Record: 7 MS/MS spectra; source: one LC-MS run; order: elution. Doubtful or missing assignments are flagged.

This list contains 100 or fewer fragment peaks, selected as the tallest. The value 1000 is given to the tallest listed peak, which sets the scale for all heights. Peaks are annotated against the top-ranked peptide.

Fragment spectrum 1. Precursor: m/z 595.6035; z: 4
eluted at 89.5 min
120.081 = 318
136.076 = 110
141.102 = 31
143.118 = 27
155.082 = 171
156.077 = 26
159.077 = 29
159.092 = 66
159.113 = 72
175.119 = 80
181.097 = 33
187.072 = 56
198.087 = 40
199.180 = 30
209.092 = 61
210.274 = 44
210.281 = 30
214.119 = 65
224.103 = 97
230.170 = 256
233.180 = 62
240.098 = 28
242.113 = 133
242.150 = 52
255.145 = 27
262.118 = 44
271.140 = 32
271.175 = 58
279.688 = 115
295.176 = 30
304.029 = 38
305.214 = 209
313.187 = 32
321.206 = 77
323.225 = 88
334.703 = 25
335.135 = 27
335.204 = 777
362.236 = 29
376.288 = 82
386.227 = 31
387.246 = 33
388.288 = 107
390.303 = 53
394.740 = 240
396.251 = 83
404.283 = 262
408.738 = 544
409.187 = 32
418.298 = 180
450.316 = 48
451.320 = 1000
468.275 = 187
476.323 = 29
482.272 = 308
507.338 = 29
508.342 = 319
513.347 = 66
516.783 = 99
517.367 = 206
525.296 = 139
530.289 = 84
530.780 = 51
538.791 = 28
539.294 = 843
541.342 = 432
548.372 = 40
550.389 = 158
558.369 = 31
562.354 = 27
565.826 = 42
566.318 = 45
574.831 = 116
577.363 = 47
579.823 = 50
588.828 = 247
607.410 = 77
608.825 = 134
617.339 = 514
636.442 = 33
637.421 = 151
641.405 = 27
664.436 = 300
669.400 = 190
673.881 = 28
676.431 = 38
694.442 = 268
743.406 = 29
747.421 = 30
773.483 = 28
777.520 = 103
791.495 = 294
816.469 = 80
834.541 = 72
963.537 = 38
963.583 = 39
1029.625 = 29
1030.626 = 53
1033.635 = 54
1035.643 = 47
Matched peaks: 451.320 (y1) | 550.389 (y2) | 637.421 (y3) | 694.442 (y4) | 791.495 (y5) | 396.251 (y5^2) | 404.283 (b1) | 541.342 (b2) | 271.175 (b2^2) | 669.400 (b3) | 335.204 (b3^2) | 816.469 (b4) | 408.738 (b4^2) | 963.537 (b5) | 482.272 (b5^2) | 539.294 (b6^2) | 588.828 (b7^2) | 617.339 (b8^2) | 673.881 (b9^2) | 676.431 (y4-H2O) | 773.483 (y5-H2O) | 387.246 (y5-H2O^2) | 530.289 (b6-H2O^2) | 530.780 (b6-NH3^2) | 579.823 (b7-H2O^2) | 608.825 (b8-NH3^2) | 376.288 (a1) | 513.347 (a2) | 641.405 (a3) | 155.082 (internal-PG) | 214.119 (internal-NV) | 224.103 (internal-PGS-H2O) | 242.113 (internal-PGS) | 242.150 (internal-IQ) | 262.118 (internal-FN) | 271.140 (internal-NVG) | 409.187 (internal-FFN) | 120.081 (imm F) | 305.214 (tag ion)
Possible identities:
1. (+304.21)-VHQFFNVGLIQPGSVK(+304.21) picked at isotope +1: near certain
Calculated monoisotopic mass: 2377.3767 Da
Neutral mass: 2378.385 Da (M+1 peak)

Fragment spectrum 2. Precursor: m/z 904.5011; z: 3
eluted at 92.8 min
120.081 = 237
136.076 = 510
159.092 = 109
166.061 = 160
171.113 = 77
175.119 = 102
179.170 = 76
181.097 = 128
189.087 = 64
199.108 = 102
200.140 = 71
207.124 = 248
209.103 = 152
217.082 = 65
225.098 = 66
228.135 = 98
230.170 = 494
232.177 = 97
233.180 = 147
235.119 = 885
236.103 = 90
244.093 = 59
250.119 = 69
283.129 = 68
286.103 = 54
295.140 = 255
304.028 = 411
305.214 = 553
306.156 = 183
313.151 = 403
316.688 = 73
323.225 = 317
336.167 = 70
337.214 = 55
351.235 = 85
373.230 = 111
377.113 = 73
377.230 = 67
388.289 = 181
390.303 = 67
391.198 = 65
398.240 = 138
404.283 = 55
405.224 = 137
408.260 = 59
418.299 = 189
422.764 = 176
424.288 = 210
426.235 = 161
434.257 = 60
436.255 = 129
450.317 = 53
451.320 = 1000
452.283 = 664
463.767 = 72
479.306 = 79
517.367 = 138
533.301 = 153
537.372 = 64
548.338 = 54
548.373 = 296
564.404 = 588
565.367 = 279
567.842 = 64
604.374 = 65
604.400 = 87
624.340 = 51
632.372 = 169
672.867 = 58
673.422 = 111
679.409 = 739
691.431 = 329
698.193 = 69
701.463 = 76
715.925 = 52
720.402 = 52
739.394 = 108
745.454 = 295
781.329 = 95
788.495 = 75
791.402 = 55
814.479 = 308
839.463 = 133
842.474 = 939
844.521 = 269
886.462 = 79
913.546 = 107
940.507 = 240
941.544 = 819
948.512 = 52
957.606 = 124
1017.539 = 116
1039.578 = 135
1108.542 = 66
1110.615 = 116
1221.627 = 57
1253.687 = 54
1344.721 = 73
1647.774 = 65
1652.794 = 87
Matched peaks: 451.320 (y1) | 564.404 (y2) | 701.463 (y3) | 351.235 (y3^2) | 788.495 (y4) | 533.301 (b2) | 632.372 (b3) | 745.454 (b4) | 844.521 (b5) | 957.606 (b6) | 604.374 (a3) | 136.076 (imm Y) | 305.214 (tag ion)
Possible identities:
1. (+304.21)-NNVLVLYSESEVAAESHLK(+304.21) picked at isotope +1: near certain
Calculated monoisotopic mass: 2709.4834 Da
Neutral mass: 2710.481 Da (M+1 peak)

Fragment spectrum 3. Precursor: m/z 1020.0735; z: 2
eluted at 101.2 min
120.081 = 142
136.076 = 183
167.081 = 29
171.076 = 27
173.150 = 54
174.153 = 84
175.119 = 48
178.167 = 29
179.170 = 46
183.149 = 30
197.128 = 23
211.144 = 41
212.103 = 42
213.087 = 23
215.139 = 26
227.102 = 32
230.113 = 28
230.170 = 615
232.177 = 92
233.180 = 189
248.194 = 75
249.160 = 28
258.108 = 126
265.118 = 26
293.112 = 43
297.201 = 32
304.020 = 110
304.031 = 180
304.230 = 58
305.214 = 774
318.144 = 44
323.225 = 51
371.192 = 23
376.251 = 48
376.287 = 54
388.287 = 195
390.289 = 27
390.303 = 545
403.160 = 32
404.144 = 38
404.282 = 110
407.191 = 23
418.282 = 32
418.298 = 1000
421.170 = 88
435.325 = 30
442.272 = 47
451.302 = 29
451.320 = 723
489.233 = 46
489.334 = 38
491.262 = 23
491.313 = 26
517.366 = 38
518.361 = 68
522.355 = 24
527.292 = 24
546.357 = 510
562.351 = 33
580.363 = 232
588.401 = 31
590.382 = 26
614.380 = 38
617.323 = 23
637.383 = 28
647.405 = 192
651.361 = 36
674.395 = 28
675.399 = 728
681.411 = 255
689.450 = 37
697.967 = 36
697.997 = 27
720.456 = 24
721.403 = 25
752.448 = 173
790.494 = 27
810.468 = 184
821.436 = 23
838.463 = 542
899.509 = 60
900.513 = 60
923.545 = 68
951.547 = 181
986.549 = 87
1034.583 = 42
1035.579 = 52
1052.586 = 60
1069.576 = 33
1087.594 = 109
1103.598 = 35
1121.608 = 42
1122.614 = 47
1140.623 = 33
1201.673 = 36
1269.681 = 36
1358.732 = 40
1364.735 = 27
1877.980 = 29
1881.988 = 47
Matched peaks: 451.320 (y1) | 580.363 (y2) | 681.411 (y3) | 752.448 (y4) | 899.509 (y5) | 986.549 (y6) | 1087.594 (y7) | 418.298 (b1) | 546.357 (b2) | 675.399 (b3) | 838.463 (b4) | 951.547 (b5) | 1052.586 (b6) | 562.351 (y2-H2O) | 1069.576 (y7-H2O) | 821.436 (b4-NH3) | 1034.583 (b6-H2O) | 1121.608 (b7-H2O) | 390.303 (a1) | 518.361 (a2) | 647.405 (a3) | 810.468 (a4) | 197.128 (internal-IT-H2O) | 215.139 (internal-IT) | 230.113 (internal-QE-CO) | 258.108 (internal-QE) | 265.118 (internal-EY-CO) | 293.112 (internal-EY) | 403.160 (internal-QEY-H2O) | 407.191 (internal-TSFA) | 421.170 (internal-QEY) | 120.081 (imm F) | 136.076 (imm Y) | 305.214 (tag ion) | 900.513 (y5 isotope) | 1035.579 (b6-H2O isotope) | 1122.614 (b7-H2O isotope)
Possible identities:
1. (+304.21)-LQEYITSFATEK(+304.21) picked at isotope +1: near certain
Calculated monoisotopic mass: 2037.1280 Da
Neutral mass: 2038.132 Da (M+1 peak)

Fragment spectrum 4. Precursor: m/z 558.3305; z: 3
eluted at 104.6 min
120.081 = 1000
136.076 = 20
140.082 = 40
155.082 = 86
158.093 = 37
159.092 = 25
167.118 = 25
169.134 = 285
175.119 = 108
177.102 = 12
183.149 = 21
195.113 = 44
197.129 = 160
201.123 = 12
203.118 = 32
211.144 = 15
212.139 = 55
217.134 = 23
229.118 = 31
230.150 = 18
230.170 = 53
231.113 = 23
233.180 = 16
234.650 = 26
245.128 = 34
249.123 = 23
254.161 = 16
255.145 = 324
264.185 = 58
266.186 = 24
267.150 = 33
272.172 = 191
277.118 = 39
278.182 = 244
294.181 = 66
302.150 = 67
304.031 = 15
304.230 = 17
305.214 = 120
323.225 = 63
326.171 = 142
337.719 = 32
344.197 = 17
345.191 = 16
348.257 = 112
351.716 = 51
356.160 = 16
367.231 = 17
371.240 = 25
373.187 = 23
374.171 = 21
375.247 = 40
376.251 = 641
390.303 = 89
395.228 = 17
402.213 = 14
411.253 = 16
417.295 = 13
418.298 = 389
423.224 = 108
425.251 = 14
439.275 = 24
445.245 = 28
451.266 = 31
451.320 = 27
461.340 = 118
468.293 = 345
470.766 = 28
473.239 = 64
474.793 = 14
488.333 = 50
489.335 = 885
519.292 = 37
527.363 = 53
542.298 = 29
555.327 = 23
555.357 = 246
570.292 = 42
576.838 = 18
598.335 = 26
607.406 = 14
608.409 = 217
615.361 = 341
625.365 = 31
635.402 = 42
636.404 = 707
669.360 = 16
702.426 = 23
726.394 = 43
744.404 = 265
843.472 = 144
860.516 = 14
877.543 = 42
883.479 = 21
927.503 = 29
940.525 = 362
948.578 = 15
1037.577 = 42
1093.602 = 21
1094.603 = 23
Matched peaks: 175.119 (y1) | 272.172 (y2) | 371.240 (y3) | 468.293 (y4) | 234.650 (y4^2) | 615.361 (y5) | 744.404 (y6) | 843.472 (y7) | 940.525 (y8) | 470.766 (y8^2) | 1037.577 (y9) | 519.292 (y9^2) | 376.251 (b1) | 489.335 (b2) | 636.404 (b3) | 158.093 (y1-NH3) | 254.161 (y2-H2O) | 255.145 (y2-NH3) | 451.266 (y4-NH3) | 598.335 (y5-NH3) | 726.394 (y6-H2O) | 348.257 (a1) | 461.340 (a2) | 608.409 (a3) | 167.118 (internal-PP-CO) | 169.134 (internal-PV-CO) | 195.113 (internal-PP) | 197.129 (internal-PV) | 201.123 (internal-VE-CO) | 217.134 (internal-FP-CO) | 229.118 (internal-VE) | 245.128 (internal-FP) | 249.123 (internal-EF-CO) | 277.118 (internal-EF) | 294.181 (internal-PPV) | 326.171 (internal-PVE) | 344.197 (internal-FPV) | 356.160 (internal-EFP-H2O) | 374.171 (internal-EFP) | 423.224 (internal-PPVE) | 473.239 (internal-PVEF) | 570.292 (internal-PPVEF) | 669.360 (internal-PVEFPV) | 120.081 (imm F) | 305.214 (tag ion)
Possible identities:
1. (+304.21)-ALFPPVEFPVPR: near certain
Calculated monoisotopic mass: 1671.9673 Da
Neutral mass: 1671.970 Da

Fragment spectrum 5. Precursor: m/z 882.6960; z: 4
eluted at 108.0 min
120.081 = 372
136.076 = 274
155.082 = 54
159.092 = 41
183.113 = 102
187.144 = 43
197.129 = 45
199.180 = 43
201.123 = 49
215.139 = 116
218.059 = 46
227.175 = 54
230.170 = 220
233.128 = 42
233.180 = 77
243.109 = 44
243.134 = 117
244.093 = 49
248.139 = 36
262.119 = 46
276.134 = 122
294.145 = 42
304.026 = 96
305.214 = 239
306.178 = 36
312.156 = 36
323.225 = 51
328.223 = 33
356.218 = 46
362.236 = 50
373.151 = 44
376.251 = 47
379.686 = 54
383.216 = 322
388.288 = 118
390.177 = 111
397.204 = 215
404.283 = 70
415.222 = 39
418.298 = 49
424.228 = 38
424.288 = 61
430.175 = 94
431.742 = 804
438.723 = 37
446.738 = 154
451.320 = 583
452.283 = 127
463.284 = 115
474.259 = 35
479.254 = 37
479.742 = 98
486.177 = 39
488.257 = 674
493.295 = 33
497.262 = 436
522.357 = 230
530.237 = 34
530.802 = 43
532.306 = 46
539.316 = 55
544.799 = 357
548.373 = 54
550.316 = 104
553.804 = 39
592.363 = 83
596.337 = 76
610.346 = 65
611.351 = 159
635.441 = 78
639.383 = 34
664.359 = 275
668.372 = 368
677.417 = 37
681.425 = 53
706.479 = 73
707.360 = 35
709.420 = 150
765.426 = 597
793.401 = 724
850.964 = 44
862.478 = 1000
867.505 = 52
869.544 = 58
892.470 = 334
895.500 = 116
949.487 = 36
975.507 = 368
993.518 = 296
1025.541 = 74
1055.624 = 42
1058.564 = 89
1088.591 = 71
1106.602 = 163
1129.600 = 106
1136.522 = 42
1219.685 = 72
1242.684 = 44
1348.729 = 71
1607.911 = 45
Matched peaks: 451.320 (y1) | 611.351 (y2) | 306.178 (y2^2) | 668.372 (y3) | 765.426 (y4) | 383.216 (y4^2) | 862.478 (y5) | 431.742 (y5^2) | 1025.541 (y6) | 362.236 (b1) | 463.284 (b2) | 550.316 (b3) | 664.359 (b4) | 793.401 (b5) | 892.470 (b6) | 993.518 (b7) | 1106.602 (b8) | 1219.685 (b9) | 1348.729 (b10) | 532.306 (b3-H2O) | 975.507 (b7-H2O) | 1088.591 (b8-H2O) | 155.082 (internal-PG) | 183.113 (internal-VT-H2O) | 187.144 (internal-TL-CO) | 197.129 (internal-TL-H2O) | 199.180 (internal-LL-CO) | 201.123 (internal-VT) | 215.139 (internal-TL) | 218.059 (internal-GC(+57.02)) | 227.175 (internal-LL) | 243.109 (internal-GAN) | 243.134 (internal-LE) | 244.093 (internal-NE) | 248.139 (internal-FQ-CO) | 262.119 (internal-NF) | 276.134 (internal-FQ) | 328.223 (internal-TLL) | 356.218 (internal-LLE) | 390.177 (internal-NFQ) | 120.081 (imm F) | 136.076 (imm Y) | 305.214 (tag ion)
Possible identities:
1. (+304.21)-GTSNEVTLLELGC(+57.02)GTGANFQFYPPGC(+57.02)K(+304.21) picked at isotope +2: toss-up
2. (+304.21)-GTSNEVTLLELGC(+57.02)GTGAN(+0.98)FQFYPPGC(+57.02)K(+304.21) picked at isotope +1: toss-up
3. (+304.21)-GTSNEVTLLELGC(+57.02)GTGANFQ(+0.98)FYPPGC(+57.02)K(+304.21) picked at isotope +1: long shot
Neutral mass: 3526.755 Da (M+2 peak)

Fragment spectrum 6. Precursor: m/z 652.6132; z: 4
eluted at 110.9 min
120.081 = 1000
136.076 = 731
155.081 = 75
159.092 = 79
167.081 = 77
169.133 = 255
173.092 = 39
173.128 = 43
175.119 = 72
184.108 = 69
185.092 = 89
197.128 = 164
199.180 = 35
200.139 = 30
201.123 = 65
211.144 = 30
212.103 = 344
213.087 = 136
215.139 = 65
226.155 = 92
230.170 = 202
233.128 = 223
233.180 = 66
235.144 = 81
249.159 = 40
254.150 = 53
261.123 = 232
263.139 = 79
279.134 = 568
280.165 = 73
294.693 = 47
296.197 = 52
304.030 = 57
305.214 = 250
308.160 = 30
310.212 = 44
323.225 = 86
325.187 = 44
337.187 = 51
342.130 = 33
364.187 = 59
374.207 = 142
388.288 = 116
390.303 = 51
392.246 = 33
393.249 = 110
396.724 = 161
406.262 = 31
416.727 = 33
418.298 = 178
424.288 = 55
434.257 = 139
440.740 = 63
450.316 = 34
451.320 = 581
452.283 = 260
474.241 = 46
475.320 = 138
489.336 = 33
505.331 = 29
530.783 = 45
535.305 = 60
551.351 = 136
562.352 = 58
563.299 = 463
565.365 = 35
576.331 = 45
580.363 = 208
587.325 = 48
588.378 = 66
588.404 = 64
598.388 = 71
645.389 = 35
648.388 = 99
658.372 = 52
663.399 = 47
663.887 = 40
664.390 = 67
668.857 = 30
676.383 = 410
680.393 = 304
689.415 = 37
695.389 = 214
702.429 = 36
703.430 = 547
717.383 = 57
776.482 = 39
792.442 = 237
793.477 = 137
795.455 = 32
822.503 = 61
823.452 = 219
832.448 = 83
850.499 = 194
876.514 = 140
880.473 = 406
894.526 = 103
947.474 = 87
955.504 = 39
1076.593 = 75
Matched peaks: 451.320 (y1) | 580.363 (y2) | 695.389 (y3) | 792.442 (y4) | 396.724 (y4^2) | 955.504 (y5) | 434.257 (b1) | 563.299 (b2) | 676.383 (b3) | 823.452 (b4) | 880.473 (b5) | 1076.593 (b7) | 562.352 (y2-H2O) | 658.372 (b3-H2O) | 406.262 (a1) | 535.305 (a2) | 648.388 (a3) | 795.455 (a4) | 254.150 (internal-GPV) | 310.212 (internal-PVL) | 342.130 (internal-PDE) | 364.187 (internal-TVY) | 120.081 (imm F) | 136.076 (imm Y) | 305.214 (tag ion)
Possible identities:
1. (+304.21)-EEIFGPVLTVYVYPDEK(+304.21) picked at isotope +1: near certain
Calculated monoisotopic mass: 2605.4177 Da
Neutral mass: 2606.424 Da (M+1 peak)

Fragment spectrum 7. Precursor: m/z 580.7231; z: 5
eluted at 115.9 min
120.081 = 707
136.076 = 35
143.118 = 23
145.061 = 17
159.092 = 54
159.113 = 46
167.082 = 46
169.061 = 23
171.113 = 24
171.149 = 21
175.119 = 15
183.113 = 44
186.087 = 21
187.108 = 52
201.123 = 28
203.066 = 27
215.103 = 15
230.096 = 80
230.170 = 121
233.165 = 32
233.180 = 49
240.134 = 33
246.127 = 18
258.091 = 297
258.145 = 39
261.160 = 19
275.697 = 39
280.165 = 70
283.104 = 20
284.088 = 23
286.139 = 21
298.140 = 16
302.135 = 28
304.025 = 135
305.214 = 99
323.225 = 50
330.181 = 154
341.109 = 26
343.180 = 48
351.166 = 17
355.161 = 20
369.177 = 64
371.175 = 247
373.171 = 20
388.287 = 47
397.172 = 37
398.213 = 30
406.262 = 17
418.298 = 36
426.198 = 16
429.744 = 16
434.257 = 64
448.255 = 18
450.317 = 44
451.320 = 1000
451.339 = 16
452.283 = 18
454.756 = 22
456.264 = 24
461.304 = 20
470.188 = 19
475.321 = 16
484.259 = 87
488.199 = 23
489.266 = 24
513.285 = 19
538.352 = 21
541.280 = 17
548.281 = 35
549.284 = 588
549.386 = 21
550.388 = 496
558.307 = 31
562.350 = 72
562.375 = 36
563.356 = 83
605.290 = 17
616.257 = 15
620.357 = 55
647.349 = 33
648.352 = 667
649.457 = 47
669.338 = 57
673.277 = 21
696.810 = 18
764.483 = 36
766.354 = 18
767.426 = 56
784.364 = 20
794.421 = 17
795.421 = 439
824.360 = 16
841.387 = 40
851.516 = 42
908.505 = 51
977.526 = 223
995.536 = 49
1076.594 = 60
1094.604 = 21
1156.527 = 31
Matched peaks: 451.320 (y1) | 550.388 (y2) | 275.697 (y2^2) | 649.457 (y3) | 764.483 (y4) | 851.516 (y5) | 434.257 (b1) | 549.284 (b2) | 648.352 (b3) | 795.421 (b4) | 908.505 (b5) | 995.536 (b6) | 1094.604 (b7) | 977.526 (b6-H2O) | 1076.594 (b7-H2O) | 406.262 (a1) | 620.357 (a3) | 767.426 (a4) | 143.118 (internal-LG-CO) | 159.113 (internal-SV-CO) | 171.113 (internal-LG) | 183.113 (internal-LS-H2O) | 186.087 (internal-GQ) | 187.108 (internal-SV) | 201.123 (internal-LS) | 203.066 (internal-SD) | 215.103 (internal-DV) | 230.096 (internal-PC(+57.02)-CO) | 233.165 (internal-FL-CO) | 240.134 (internal-GIS-H2O) | 258.091 (internal-PC(+57.02)) | 258.145 (internal-GIS) | 261.160 (internal-FL) | 286.139 (internal-N(+0.98)GI) | 302.135 (internal-SDV) | 371.175 (internal-PC(+57.02)I) | 373.171 (internal-N(+0.98)GIS) | 484.259 (internal-PC(+57.02)IL) | 541.280 (internal-PC(+57.02)ILG) | 669.338 (internal-PC(+57.02)ILGQ) | 120.081 (imm F) | 305.214 (tag ion)
Possible identities:
1. (+304.21)-EDVFLSVPC(+57.02)ILGQN(+0.98)GISDVVK(+304.21) picked at isotope +1: very likely
Calculated monoisotopic mass: 2897.5705 Da
Neutral mass: 2898.579 Da (M+1 peak)

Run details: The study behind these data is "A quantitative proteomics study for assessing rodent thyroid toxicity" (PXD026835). Species: Rattus norvegicus. Protease: trypsin. Instrument used: Q Exactive HF. Fragmentation used: HCD.